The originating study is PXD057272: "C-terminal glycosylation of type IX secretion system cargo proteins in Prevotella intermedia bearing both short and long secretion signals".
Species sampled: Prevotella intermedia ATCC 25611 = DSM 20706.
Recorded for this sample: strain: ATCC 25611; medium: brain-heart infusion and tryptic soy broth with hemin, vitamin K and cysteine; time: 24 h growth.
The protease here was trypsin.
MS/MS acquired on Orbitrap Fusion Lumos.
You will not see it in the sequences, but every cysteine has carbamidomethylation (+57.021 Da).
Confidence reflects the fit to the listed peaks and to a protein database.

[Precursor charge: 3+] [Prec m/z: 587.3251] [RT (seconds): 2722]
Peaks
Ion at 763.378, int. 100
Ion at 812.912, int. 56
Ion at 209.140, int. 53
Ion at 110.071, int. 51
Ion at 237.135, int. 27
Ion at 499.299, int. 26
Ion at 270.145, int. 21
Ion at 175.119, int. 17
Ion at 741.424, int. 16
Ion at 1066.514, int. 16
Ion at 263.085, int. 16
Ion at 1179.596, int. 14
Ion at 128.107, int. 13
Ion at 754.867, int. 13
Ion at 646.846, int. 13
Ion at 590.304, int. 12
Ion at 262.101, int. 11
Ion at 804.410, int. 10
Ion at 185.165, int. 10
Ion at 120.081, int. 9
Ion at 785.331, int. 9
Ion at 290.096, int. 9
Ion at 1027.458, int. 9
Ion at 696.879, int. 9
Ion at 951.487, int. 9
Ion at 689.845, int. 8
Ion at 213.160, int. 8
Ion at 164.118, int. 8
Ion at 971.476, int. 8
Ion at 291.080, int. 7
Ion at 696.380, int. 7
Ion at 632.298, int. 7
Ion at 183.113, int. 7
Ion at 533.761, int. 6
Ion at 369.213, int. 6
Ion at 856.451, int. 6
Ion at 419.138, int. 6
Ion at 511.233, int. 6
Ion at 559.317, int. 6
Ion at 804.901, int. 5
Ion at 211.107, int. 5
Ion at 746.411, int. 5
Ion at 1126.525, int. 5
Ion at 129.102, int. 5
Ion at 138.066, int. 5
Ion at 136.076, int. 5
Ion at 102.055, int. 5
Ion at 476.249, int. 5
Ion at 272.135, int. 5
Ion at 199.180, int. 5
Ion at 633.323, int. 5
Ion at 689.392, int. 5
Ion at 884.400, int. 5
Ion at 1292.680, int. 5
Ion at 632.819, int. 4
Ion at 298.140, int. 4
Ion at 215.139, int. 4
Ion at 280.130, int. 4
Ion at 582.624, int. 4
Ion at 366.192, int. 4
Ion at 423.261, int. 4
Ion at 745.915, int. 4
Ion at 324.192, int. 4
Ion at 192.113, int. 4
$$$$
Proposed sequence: [+42.0106]-INVVILDFDEEKKR [0.80] or none of these [0.20]
Measured neutral mass: 1758.953 Da
Annotation: [(102.055, "immonium E"), (120.081, "immonium F"), (128.107, "a(1)"), (175.119, "y(1)"), (270.145, "b(2)"), (369.213, "b(3)"), (476.249, "y(7)(2+)"), (533.761, "y(8)(2+)"), (590.304, "y(9)(2+)"), (646.846, "y(10)(2+)"), (689.392, "y(5)"), (696.380, "y(11)(2+)"), (696.879, "y(11)(2+) iso1"), (745.915, "y(12)(2+)"), (746.411, "y(12)(2+) iso1"), (951.487, "y(7)"), (1066.514, "y(8)"), (1179.596, "y(9)"), (1292.680, "y(10)")]